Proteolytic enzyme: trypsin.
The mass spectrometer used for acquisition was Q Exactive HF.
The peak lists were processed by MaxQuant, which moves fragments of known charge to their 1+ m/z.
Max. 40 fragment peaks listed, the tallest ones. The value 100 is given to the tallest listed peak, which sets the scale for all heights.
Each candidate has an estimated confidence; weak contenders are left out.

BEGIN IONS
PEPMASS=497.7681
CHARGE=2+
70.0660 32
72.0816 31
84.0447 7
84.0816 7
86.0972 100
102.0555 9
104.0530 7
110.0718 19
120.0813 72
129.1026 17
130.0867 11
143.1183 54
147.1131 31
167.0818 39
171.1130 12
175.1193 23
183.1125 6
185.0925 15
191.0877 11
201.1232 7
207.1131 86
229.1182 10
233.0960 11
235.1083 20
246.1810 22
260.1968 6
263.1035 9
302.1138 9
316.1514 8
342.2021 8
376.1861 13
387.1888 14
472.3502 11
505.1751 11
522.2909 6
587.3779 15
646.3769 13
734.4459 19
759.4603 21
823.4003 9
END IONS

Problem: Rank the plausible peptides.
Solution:
1) EMFDLLVK, probability 99%

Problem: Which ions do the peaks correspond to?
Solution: immonium V = 72.0816; immonium E-H2O = 84.0447; immonium K-NH3 = 84.0816; immonium L/I = 86.0972; a1+ = 102.0555; immonium M = 104.0530; immonium F = 120.0813; y1-H2O+ = 129.1026; y1-NH3+ = 130.0867; y1+ = 147.1131; internal DL-CO = 201.1232; internal DL = 229.1182; a2+ = 233.0960; internal FD-CO = 235.1083; y2+ = 246.1810; internal FD = 263.1035; internal DLL = 342.2021; internal FDL = 376.1861; y4+ = 472.3502; b4-H2O+ = 505.1751; y5+ = 587.3779; y6+ = 734.4459